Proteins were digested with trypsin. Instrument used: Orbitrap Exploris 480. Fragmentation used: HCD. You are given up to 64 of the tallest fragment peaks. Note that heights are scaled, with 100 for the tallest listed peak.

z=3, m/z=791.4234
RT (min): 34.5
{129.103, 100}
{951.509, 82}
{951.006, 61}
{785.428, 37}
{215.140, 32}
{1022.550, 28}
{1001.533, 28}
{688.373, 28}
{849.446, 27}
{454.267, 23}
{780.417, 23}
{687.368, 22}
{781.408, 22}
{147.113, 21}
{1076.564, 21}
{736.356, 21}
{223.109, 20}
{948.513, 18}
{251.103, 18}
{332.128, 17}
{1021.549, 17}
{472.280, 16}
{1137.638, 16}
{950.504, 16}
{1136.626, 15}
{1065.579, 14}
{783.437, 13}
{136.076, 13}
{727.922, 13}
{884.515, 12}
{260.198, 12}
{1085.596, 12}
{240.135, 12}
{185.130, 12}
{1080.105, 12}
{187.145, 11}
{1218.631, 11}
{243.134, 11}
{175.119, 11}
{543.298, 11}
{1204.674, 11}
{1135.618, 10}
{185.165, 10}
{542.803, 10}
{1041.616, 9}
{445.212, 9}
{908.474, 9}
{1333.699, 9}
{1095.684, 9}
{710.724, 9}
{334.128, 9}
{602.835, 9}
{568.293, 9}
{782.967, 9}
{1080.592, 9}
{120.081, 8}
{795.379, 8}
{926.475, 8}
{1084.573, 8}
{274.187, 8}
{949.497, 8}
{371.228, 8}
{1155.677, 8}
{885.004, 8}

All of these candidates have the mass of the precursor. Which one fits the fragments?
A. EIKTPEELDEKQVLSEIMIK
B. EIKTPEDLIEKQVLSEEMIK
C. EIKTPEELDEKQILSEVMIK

B fits best. Matched b and y ions by option: 8 for A, 16 for B and 8 for C.

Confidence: 0.90
Peak annotations:
y1-H2O	129.103
y1	147.113
a2	215.140
b2	243.134
y2	260.198
b3	371.228
b4-H2O	454.267
b4	472.280
y10²⁺	602.835
y18³⁺	710.724
y6	736.356
precursor-H2O³⁺	785.428
b7-H2O	795.379
y7	849.446
b8-H2O	908.474
b8	926.475
y8	948.513
y16²⁺	951.006
y16²⁺ isotope	951.509
y17²⁺	1001.533
b9-H2O	1021.549
b9-NH3	1022.550
y18²⁺	1065.579
y9	1076.564
y10	1204.674
y11	1333.699